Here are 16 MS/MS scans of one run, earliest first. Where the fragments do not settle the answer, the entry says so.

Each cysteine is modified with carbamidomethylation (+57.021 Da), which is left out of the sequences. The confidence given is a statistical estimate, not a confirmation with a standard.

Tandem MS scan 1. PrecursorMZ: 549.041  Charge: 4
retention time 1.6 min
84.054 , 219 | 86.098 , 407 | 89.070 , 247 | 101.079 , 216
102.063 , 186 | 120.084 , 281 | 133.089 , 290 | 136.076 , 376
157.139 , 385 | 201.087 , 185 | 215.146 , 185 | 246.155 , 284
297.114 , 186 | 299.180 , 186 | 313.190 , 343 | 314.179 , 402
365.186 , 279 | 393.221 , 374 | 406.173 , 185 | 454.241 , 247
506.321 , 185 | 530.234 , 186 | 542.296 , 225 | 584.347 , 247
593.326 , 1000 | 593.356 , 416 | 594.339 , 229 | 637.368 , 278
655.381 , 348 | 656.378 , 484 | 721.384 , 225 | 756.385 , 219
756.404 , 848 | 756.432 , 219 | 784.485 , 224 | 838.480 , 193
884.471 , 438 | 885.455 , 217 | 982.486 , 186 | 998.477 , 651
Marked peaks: 246.155 -> y2; 393.221 -> y3; 506.321 -> y4; 593.356 -> y5; 756.404 -> y6; 884.471 -> y7; 313.190 -> b3; 584.347 -> b6; 655.381 -> b7; 637.368 -> b7-H2O; 406.173 -> internal NQY; 86.098 -> imm(L/I); 120.084 -> imm(F); 136.076 -> imm(Y)
Putative peptide: AIQLGTAIEANINQYSIFAR
Est. probability: 0.45
Other contenders: AIQLGTAIEANINQYSLFAR (0.45)

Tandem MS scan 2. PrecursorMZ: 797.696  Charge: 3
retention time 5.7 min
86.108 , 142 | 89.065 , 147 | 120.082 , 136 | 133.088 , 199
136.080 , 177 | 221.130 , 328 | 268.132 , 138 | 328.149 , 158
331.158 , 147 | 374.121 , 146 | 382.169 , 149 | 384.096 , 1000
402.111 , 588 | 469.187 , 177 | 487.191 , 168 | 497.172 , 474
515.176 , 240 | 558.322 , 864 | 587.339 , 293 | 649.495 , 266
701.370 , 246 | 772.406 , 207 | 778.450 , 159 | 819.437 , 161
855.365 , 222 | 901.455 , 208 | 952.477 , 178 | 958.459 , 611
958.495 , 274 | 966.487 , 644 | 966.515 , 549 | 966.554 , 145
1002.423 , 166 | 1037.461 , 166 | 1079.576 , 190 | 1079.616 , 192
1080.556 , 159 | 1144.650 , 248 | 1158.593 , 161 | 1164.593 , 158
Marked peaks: 587.339 -> y5; 701.370 -> y6; 772.406 -> y7; 901.455 -> y8; 958.495 -> y9; 1158.593 -> y11; 855.365 -> b7; 1002.423 -> b8; 221.130 -> a2; 328.149 -> internal PET; 120.082 -> imm(F)
Putative peptide: TFWTDGFFACSIGEANPETIK
Est. probability: 0.90
Other contenders: -

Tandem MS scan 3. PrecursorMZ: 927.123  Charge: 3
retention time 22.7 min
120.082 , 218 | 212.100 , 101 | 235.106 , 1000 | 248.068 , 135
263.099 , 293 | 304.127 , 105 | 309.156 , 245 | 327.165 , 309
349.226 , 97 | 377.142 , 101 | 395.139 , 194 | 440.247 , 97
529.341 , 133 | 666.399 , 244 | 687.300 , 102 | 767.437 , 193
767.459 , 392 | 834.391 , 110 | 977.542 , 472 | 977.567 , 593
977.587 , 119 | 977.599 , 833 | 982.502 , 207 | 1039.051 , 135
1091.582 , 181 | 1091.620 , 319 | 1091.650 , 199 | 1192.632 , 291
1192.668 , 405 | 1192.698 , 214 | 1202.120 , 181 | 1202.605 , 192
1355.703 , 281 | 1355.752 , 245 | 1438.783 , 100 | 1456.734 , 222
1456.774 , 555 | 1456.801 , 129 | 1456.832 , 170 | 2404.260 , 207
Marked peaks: 529.341 -> y4; 666.399 -> y5; 767.459 -> y6; 977.587 -> y8; 1091.620 -> y9; 1192.668 -> y10; 1355.752 -> y11; 1456.801 -> y12; 982.502 -> y16 2+; 1039.051 -> y17 2+; 1202.120 -> y20 2+; 263.099 -> b2; 377.142 -> b3; 1438.783 -> y12-H2O; 235.106 -> a2; 212.100 -> internal NP; 248.068 -> internal SC; 327.165 -> internal PTQ; 395.139 -> internal SCF; 440.247 -> internal PTQL; 120.082 -> imm(F)
Putative peptide: DFNPTQLSCFITYTNPITHQIIR
Est. probability: 0.99
Other contenders: -

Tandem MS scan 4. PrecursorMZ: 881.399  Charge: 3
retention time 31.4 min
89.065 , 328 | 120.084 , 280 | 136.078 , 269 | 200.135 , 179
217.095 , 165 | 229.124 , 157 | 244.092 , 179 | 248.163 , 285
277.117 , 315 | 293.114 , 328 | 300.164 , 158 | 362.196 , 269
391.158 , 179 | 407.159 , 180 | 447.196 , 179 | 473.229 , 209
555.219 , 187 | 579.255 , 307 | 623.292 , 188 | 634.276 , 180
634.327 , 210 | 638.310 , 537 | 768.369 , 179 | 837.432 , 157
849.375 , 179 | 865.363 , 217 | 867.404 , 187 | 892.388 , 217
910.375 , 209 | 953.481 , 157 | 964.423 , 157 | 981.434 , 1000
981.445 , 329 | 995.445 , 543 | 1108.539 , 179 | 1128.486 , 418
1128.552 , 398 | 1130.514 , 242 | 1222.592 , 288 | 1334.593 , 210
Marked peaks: 248.163 -> y2; 638.310 -> y5; 1108.539 -> y9; 1222.592 -> y10; 579.255 -> b5; 981.445 -> b9; 473.229 -> y4-H2O; 865.363 -> y7-NH3; 1334.593 -> y11-NH3; 892.388 -> b8-H2O; 447.196 -> b8-NH3 2+; 964.423 -> b9-NH3; 391.158 -> internal FEN; 407.159 -> internal YEN; 120.084 -> imm(F); 136.078 -> imm(Y)
Putative peptide: NPEHTPYAAFYENILDEFENTK
Est. probability: 0.90
Other contenders: -

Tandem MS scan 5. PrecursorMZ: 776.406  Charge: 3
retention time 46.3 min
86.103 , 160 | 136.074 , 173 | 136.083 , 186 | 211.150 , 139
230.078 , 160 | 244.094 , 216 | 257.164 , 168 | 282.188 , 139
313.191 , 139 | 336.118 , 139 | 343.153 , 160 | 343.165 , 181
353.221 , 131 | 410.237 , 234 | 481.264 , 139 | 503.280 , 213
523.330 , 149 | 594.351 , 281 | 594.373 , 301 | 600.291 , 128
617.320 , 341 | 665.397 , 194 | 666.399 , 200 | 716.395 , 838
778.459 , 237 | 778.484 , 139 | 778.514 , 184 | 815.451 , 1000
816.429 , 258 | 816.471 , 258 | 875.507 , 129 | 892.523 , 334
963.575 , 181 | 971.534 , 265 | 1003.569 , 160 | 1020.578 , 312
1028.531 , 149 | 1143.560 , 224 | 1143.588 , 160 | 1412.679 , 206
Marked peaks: 503.280 -> y4; 617.320 -> y5; 716.395 -> y6; 815.451 -> y7; 971.534 -> y9; 1143.588 -> y11; 353.221 -> b4; 594.351 -> b6; 665.397 -> b7; 778.484 -> b8; 892.523 -> b9; 963.575 -> b10; 1020.578 -> b11; 600.291 -> y5-NH3; 875.507 -> b9-NH3; 1003.569 -> b11-NH3; 230.078 -> internal DGG; 244.094 -> internal NE; 336.118 -> internal GYD; 410.237 -> internal PLAQ; 136.074 -> imm(Y); 666.399 -> b7 iso1
Putative peptide: APLAQIAINAGYDGGVVVNEVQK at M+1
Est. probability: 0.90
Other contenders: -

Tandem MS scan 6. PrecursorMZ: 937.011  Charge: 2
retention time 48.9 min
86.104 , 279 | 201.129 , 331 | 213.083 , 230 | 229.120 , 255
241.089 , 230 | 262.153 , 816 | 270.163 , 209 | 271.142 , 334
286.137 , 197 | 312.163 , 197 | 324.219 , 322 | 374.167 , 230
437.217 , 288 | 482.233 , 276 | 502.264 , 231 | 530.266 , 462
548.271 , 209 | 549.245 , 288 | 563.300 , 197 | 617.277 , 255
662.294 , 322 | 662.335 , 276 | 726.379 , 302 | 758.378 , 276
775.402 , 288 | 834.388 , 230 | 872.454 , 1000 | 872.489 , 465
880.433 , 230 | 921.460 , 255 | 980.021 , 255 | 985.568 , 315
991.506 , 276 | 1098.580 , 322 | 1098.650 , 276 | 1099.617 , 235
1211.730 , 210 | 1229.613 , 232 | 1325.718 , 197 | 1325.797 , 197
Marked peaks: 262.153 -> y2; 1098.650 -> y10; 1211.730 -> y11; 1325.797 -> y12; 662.294 -> b5; 1098.580 -> b9
Putative peptide: (+42.01)-M(+15.99)TKENLPIIFGPVLSR
Est. probability: 0.90
Other contenders: -

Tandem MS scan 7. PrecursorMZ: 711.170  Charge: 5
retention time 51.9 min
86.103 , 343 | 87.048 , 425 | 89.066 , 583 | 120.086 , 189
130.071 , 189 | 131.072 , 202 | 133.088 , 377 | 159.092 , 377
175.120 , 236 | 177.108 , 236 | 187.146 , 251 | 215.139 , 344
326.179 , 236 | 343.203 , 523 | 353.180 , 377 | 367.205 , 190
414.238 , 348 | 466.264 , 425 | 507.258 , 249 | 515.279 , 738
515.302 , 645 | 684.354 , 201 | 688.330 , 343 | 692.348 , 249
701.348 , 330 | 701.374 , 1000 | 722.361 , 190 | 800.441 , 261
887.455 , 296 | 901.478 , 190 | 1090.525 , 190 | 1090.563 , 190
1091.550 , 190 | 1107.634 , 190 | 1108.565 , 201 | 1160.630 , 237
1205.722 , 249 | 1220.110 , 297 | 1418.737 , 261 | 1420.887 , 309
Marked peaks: 175.120 -> y1; 343.203 -> y3; 414.238 -> y4; 515.302 -> y5; 701.374 -> y6; 800.441 -> y7; 1108.565 -> b11; 1220.110 -> b23 2+; 326.179 -> y3-NH3; 684.354 -> y6-NH3; 692.348 -> b7-H2O; 1090.563 -> b11-H2O; 1418.737 -> b14-H2O; 159.092 -> imm(W)
Putative peptide: ESVSVAHVEAVSKLPSKEELMGMLLSVWTAPAR
Est. probability: 0.90
Other contenders: -

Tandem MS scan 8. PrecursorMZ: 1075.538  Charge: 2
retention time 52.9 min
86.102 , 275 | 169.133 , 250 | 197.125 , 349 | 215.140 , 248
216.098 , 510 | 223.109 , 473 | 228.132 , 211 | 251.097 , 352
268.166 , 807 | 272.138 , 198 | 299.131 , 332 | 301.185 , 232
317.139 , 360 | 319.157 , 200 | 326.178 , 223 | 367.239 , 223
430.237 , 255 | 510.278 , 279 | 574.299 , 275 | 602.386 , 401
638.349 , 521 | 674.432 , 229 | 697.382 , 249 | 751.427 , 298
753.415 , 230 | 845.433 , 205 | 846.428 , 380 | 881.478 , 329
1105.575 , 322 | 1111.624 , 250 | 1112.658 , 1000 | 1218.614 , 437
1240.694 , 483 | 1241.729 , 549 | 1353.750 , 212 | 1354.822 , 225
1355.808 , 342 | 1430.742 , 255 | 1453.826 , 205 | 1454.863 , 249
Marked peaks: 1430.742 -> y13; 223.109 -> a2
Putative peptide: SYLNLENVLCVGGSWLTPK
Est. probability: 0.60
Other contenders: -

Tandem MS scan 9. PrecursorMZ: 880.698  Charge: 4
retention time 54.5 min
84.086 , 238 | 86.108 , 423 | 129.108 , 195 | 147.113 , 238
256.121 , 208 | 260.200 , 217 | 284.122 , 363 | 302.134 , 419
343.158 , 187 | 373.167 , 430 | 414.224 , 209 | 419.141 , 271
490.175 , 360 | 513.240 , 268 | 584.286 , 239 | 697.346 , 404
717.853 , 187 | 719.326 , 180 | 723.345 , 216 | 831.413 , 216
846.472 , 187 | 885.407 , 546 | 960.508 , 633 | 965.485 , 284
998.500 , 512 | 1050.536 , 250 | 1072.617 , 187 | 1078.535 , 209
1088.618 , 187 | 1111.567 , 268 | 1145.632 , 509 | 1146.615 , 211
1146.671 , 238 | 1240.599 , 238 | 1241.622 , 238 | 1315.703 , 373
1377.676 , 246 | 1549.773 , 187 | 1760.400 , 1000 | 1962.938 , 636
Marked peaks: 147.113 -> y1; 260.200 -> y2; 846.472 -> y7; 960.508 -> y8; 1088.618 -> y9; 1145.632 -> y10; 302.134 -> b3; 373.167 -> b4; 885.407 -> b8; 998.500 -> b9; 1111.567 -> b10; 1240.599 -> b11; 1377.676 -> b12; 717.853 -> b13 2+; 831.413 -> b15 2+; 1962.938 -> b18; 284.122 -> b3-H2O; 1760.400 -> parent 2+; 343.158 -> internal NDL; 513.240 -> internal LDHF
Putative peptide: DSVALDHFLIEHGINSVDIEGIGKNDLMNLLK
Est. probability: 0.99
Other contenders: -

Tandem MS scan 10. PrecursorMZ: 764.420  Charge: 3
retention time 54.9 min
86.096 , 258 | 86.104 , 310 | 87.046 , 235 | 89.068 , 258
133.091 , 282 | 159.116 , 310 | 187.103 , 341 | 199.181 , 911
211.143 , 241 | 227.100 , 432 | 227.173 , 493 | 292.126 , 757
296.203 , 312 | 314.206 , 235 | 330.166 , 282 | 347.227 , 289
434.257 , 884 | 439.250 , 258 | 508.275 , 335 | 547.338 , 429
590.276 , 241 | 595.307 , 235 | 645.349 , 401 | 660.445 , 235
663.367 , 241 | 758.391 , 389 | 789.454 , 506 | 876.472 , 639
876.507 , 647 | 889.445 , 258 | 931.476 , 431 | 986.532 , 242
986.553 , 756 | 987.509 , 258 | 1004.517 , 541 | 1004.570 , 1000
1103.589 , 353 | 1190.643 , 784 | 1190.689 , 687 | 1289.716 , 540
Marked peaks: 347.227 -> y3; 434.257 -> y4; 547.338 -> y5; 789.454 -> y7; 876.507 -> y8; 1004.570 -> y9; 1190.643 -> y11; 1289.716 -> y12; 227.173 -> b2; 314.206 -> b3; 663.367 -> b6; 889.445 -> b8; 986.553 -> y9-H2O; 987.509 -> y9-NH3; 931.476 -> y17-NH3 2+; 296.203 -> b3-H2O; 645.349 -> b6-H2O; 199.181 -> a2; 227.100 -> internal PE; 439.250 -> internal PELV; 86.096 -> imm(L/I)
Putative peptide: LLSVYSPELVSVQSELLSSLK
Est. probability: 0.99
Other contenders: -

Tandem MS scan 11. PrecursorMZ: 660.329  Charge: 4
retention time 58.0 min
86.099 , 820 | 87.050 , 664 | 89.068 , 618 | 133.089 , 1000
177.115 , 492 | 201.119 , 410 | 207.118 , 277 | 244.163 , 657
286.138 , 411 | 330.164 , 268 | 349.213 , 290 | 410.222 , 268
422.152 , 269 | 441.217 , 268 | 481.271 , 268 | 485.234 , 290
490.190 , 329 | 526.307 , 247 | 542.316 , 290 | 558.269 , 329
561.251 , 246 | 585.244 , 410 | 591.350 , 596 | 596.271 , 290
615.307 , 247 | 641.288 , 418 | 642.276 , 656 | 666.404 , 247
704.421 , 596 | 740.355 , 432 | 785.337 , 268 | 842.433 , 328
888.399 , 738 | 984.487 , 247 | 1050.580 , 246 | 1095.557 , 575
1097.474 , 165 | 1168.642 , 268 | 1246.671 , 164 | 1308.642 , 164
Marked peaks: 244.163 -> y2; 591.350 -> y5; 704.421 -> y6; 1168.642 -> y10; 888.399 -> b9; 585.244 -> b6-H2O; 642.276 -> b7-H2O; 286.138 -> internal GLD; 86.099 -> imm(L/I)
Putative peptide: TGSDELGLDLGGLNQTDTFISFIPK
Est. probability: 0.60
Other contenders: -

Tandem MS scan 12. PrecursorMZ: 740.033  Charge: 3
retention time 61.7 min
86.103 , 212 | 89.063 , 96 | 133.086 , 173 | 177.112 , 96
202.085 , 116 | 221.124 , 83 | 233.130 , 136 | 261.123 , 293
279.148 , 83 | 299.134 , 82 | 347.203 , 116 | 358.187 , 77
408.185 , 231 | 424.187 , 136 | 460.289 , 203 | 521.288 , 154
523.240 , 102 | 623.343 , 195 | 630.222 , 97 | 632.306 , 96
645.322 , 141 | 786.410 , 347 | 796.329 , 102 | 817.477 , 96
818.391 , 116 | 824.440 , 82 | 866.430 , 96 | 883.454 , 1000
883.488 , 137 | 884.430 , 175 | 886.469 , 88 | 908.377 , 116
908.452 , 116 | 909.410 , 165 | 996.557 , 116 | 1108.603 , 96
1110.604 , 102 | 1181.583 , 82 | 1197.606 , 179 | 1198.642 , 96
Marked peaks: 347.203 -> y3; 460.289 -> y4; 623.343 -> y5; 786.410 -> y6; 883.454 -> y7; 996.557 -> y8; 1110.604 -> y9; 1197.606 -> y10; 866.430 -> y7-NH3; 424.187 -> internal PYY
Putative peptide: EEEPYFLISNLPYYIATR
Est. probability: 0.90
Other contenders: -

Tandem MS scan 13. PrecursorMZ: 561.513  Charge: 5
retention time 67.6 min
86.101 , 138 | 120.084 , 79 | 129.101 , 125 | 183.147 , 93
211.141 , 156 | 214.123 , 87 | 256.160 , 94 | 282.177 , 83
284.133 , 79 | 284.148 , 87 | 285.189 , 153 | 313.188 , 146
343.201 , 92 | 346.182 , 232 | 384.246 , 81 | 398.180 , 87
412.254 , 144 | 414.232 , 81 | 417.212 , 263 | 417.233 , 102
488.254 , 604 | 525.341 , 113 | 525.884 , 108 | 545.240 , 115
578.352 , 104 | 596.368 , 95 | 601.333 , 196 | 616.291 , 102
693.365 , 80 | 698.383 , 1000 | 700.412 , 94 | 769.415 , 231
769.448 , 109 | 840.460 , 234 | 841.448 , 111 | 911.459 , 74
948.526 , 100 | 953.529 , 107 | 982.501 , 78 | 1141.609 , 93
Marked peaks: 346.182 -> y3; 417.212 -> y4; 488.254 -> y5; 601.333 -> y6; 698.383 -> y7; 769.415 -> y8; 840.460 -> y9; 953.529 -> y10; 313.188 -> b4; 412.254 -> b5; 525.341 -> b6; 596.368 -> b7; 578.352 -> b7-H2O; 129.101 -> a2; 285.189 -> a4; 183.147 -> internal PL-CO; 211.141 -> internal PL; 282.177 -> internal IAP; 398.180 -> internal PWN; 120.084 -> imm(F)
Putative peptide: GVGVVIAPWNFPVGISVGTIAAPLAAGNR
Est. probability: 0.90
Other contenders: -

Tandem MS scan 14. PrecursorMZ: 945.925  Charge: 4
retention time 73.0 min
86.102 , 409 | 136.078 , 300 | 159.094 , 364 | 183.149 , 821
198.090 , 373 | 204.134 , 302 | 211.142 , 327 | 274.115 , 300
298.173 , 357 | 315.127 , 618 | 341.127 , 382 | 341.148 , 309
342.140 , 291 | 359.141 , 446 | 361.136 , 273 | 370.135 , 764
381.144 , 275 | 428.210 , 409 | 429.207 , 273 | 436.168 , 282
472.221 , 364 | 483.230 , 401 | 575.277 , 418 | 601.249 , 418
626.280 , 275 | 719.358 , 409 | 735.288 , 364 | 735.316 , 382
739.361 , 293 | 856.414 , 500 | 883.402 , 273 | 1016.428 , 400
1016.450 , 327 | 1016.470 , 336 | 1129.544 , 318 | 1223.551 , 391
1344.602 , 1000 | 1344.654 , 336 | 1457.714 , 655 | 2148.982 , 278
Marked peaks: 719.358 -> y6; 856.414 -> y7; 1016.450 -> y8; 1129.544 -> y9; 1344.602 -> y11; 1457.714 -> y12; 2148.982 -> y19; 1344.654 -> y24 2+; 428.210 -> b4; 575.277 -> b5; 735.316 -> b6; 341.127 -> internal CPT-H2O; 359.141 -> internal CPT; 361.136 -> internal SASD; 436.168 -> internal QFC; 472.221 -> internal PTCL
Putative peptide: IGEQFCPTCLEPISSMSASDIISQICHLEENSK
Est. probability: 0.90
Other contenders: -

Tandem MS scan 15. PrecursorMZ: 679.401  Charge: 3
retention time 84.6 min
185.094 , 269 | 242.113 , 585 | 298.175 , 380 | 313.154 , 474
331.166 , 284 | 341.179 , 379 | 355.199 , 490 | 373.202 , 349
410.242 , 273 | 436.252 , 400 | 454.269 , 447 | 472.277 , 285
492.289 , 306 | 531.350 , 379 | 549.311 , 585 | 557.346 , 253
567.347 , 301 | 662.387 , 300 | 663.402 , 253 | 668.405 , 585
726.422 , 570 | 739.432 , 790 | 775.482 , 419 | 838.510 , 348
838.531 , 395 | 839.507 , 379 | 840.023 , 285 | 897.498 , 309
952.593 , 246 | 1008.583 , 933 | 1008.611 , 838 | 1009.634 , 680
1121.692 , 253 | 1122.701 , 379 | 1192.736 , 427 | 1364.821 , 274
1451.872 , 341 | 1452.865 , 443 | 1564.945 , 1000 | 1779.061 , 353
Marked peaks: 531.350 -> y5; 668.405 -> y6; 739.432 -> y7; 838.510 -> y8; 1008.611 -> y10; 1121.692 -> y11; 1192.736 -> y12; 1364.821 -> y14; 1451.872 -> y15; 726.422 -> y15 2+; 1564.945 -> y16; 839.507 -> y17 2+; 1779.061 -> y18; 472.277 -> b5; 341.179 -> b4-H2O; 454.269 -> b5-H2O; 567.347 -> b6-H2O; 897.498 -> b10-H2O; 1452.865 -> y15 iso1
Putative peptide: VGTTLLSATAIGIVAHALLSK
Est. probability: 0.99
Other contenders: -

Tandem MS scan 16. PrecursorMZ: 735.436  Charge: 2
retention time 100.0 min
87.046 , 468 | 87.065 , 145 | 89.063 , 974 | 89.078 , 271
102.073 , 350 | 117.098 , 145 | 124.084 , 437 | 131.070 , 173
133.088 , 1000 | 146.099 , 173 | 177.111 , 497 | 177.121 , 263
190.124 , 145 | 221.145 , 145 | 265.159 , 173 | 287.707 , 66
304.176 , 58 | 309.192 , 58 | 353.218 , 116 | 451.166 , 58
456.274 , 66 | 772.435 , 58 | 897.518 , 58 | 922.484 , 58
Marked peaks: nothing assigned
Putative peptide: no peptide assigned

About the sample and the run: Experimental condition: organism: Helicobacter pylori. Digested with trypsin.